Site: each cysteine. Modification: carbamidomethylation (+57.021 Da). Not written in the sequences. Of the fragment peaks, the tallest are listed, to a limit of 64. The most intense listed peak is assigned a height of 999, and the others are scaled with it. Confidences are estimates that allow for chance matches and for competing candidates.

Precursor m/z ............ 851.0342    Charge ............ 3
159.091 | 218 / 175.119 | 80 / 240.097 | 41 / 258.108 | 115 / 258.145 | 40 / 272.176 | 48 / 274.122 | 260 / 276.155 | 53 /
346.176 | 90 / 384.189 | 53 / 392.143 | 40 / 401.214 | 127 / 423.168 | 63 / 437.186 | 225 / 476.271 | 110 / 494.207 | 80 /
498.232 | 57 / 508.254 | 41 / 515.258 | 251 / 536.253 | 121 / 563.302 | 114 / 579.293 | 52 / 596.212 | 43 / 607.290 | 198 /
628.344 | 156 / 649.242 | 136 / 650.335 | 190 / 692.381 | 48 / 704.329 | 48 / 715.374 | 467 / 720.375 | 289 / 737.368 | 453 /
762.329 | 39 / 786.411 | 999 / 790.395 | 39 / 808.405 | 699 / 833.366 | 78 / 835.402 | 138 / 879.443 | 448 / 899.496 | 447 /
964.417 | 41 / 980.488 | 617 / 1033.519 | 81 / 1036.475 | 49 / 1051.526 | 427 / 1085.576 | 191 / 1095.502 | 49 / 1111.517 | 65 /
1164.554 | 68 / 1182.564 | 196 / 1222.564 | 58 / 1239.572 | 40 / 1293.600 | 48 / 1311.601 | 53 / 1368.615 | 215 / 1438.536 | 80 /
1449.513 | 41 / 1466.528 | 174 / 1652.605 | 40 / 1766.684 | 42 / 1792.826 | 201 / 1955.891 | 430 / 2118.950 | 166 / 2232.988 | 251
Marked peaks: none
Peptide call: unidentified
Measured neutral mass: 2550.081 Da

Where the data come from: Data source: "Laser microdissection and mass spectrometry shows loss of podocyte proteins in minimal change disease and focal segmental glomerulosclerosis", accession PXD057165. Organism of origin: Homo sapiens. Recorded for this sample: material: kidney glomeruli (laser-microdissected, FFPE biopsy); clinical group: membranous nephropathy. Proteolytic enzyme: trypsin. Acquisition instrument: Q Exactive.